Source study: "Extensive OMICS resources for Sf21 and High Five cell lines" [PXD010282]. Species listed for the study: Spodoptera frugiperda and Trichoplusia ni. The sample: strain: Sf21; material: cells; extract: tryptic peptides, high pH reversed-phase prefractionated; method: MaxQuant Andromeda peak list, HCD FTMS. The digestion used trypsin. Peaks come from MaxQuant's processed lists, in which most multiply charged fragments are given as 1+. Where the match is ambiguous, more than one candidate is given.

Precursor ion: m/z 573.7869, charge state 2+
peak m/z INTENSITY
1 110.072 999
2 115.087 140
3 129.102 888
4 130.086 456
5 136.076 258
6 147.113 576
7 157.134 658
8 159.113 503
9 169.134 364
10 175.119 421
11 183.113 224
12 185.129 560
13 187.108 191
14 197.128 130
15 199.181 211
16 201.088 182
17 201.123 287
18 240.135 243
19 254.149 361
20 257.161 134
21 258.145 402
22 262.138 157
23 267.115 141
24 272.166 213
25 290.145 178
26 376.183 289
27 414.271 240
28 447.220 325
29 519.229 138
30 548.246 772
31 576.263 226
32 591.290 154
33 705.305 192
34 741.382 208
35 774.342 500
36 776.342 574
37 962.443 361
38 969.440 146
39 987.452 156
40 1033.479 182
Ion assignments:
147.113	y1 +K
262.138	y2 +D
376.183	y3 +N
447.220	y4 +A
576.263	y5 +E
705.305	y6 +E
776.342	y7 +A
962.443	y9 +SV
1033.479	y10 +A
185.129	b2 +IA
129.102	y1-H2O
130.086	y1-NH3
254.149	b3-H2O
157.134	a2
240.135	internal-ASV-H2O
258.145	internal-ASV
Top hit: IASVAEEANDK 0.99
Calculated monoisotopic mass: 1145.5564 Da | Intensity explained: 48% | Bonds covered: 9 of 10 | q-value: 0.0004 | Peptide ends: one end was not made by the enzyme | Residues whose order the peaks leave open: S3-V4